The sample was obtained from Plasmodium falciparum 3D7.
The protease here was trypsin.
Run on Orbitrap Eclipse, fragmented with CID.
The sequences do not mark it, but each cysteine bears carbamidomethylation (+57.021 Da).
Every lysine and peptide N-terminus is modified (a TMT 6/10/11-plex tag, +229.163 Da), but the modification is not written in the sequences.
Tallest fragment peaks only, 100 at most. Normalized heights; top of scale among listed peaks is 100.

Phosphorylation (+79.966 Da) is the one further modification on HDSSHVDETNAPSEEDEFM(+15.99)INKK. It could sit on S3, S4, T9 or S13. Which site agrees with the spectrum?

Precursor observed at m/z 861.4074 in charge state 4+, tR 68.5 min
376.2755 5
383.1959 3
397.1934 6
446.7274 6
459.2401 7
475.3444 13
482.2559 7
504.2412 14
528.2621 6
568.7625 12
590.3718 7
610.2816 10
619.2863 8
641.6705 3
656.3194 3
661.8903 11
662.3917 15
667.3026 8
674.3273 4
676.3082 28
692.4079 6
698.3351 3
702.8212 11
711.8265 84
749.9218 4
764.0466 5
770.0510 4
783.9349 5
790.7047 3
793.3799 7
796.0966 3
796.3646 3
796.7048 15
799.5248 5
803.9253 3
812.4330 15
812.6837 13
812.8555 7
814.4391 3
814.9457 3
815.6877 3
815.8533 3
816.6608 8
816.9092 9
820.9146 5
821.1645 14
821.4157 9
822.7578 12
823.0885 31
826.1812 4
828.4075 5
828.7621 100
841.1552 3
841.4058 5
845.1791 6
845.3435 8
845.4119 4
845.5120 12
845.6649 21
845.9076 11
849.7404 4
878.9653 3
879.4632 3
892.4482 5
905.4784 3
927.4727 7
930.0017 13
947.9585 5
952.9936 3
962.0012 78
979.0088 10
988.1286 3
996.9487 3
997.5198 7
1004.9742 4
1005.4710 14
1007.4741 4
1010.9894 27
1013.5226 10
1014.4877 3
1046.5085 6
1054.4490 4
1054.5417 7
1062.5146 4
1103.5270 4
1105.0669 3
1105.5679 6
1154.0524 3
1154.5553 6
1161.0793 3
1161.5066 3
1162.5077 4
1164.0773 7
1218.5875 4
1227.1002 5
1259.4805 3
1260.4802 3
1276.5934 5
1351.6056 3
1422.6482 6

So it is S13: HDSSHVDETNAPS(+79.97)EEDEFM(+15.99)INKK. The evidence from b10(2+) at 676.3082, b11(2+) at 711.8265 and y12(2+) at 1010.9894 fits S13 and not T9. b10(2+) at 676.3082, b11(2+) at 711.8265 and y12(2+) at 1010.9894: consistent with S13, not with S4. ion(s): b10(2+) at 676.3082, b11(2+) at 711.8265 and y12(2+) at 1010.9894 | fits: S13 | does not fit: S3.

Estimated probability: 0.99
Marked peaks: y1 376.2755 | b5(2+) 397.1934 | b6(2+) 446.7274 | b2 482.2559 | b7(2+) 504.2412 | b8(2+) 568.7625 | b9-H2O(2+) 610.2816 | b9(2+) 619.2863 | b4 656.3194 | b10-H2O(2+) 667.3026 | y12(3+) 674.3273 | b10(2+) 676.3082 | y7(2+) 692.4079 | b11-H2O(2+) 702.8212 | b11(2+) 711.8265 | y8(2+) 749.9218 | b5 793.3799 | y9(2+) 814.4391 | y9(2+) isotope 814.9457 | p-CH4SO(4+) 845.4119 | y10(2+) 878.9653 | y10(2+) isotope 879.4632 | b6 892.4482 | y12-H3PO4(2+) 962.0012 | y13-H3PO4(2+) 997.5198 | b7 1007.4741 | y12(2+) 1010.9894 | y13(2+) 1046.5085 | y14-H3PO4(2+) 1054.5417 | y14(2+) 1103.5270 | y15-H3PO4(2+) 1105.0669 | y15-H3PO4(2+) isotope 1105.5679 | y15(2+) 1154.0524 | y15(2+) isotope 1154.5553 | y17-H3PO4(2+) 1227.1002 | b10 1351.6056 | b11 1422.6482